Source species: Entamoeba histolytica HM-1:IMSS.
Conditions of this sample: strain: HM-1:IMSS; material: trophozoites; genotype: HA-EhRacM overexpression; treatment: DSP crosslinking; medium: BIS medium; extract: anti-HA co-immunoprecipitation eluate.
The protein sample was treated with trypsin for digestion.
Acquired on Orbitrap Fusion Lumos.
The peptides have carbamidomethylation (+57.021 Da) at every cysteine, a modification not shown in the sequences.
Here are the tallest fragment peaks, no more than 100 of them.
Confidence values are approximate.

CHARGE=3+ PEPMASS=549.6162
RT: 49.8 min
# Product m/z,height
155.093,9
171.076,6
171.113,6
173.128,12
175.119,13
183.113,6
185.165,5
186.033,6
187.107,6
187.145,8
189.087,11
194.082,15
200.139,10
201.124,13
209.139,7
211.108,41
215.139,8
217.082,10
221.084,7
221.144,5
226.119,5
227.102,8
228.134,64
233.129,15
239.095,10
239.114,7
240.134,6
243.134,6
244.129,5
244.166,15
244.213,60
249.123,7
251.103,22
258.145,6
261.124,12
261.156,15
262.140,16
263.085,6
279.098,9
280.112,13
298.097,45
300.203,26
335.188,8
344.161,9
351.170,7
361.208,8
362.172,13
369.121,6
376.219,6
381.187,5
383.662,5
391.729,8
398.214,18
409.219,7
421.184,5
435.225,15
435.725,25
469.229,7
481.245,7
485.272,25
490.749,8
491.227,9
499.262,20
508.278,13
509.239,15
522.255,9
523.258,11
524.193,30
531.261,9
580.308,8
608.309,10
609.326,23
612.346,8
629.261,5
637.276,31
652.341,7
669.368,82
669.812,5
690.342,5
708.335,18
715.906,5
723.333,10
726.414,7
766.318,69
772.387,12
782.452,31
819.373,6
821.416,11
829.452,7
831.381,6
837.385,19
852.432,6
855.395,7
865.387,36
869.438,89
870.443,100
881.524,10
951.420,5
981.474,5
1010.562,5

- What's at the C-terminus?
  Lysine (K)

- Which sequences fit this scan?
  HCPEIEVIGLTHNK (99%)

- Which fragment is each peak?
  y6 669.37, b6 766.32, b2 298.10, b7 865.39, b5 637.28, y7 782.45, b4 524.19, y4 499.26, y3 398.21, y2 261.16, y8 881.52, y6^2 335.19, y7^2 391.73, y5 612.35, internal PEIE 469.23, internal GLTH 409.22, y6-17 652.34, b6^2 383.66, y9 1010.56, y2-17 244.13, y3-17 381.19
Probable co-eluting peptide: VQPYTFVDK [z=2] - b2 228.13, y2 262.14, y3 361.21, y4 508.28, y5 609.33, y6 772.39, y7 869.44